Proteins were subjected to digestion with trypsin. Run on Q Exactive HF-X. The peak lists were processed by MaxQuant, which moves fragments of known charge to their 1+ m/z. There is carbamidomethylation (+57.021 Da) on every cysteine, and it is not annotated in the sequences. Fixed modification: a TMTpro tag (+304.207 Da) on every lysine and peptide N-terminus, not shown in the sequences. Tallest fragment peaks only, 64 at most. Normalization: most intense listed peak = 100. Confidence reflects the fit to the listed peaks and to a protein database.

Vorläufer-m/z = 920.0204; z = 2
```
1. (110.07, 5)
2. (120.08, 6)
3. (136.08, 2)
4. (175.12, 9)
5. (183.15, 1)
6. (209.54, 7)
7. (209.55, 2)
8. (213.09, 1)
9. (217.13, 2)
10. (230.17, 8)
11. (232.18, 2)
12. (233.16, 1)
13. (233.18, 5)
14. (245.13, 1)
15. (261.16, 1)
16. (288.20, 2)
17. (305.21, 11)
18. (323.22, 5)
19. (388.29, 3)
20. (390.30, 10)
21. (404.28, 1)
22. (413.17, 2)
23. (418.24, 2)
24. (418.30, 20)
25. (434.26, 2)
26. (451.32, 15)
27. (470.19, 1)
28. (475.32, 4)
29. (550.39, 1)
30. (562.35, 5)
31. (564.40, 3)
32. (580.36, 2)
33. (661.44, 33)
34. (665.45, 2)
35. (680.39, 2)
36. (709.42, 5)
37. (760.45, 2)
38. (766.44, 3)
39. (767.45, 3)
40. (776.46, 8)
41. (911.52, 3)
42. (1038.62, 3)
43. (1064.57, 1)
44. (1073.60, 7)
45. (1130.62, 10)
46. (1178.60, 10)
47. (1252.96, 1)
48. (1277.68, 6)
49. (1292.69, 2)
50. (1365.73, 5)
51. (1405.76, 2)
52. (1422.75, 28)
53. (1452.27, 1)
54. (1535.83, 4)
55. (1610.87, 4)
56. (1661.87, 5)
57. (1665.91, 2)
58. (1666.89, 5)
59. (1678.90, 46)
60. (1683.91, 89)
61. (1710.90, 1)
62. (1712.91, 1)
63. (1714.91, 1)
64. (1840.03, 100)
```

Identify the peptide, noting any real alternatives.
IGSFGPAEDLLFLR (99%)

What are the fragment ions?
y1 +R at 175.12, y2 +L at 288.20, y5 +LLF at 661.44, y6 +D at 776.46, y9 +PAE at 1073.60, y10 +G at 1130.62, y11 +F at 1277.68, b1 +I at 418.30, b2 +G at 475.32, b3 +S at 562.35, b4 +F at 709.42, b5 +G at 766.44, b9 at 1178.60, y3-NH3 at 418.24, a1 at 390.30, PAED internal at 413.17, F immonium at 120.08, whole tag at 305.21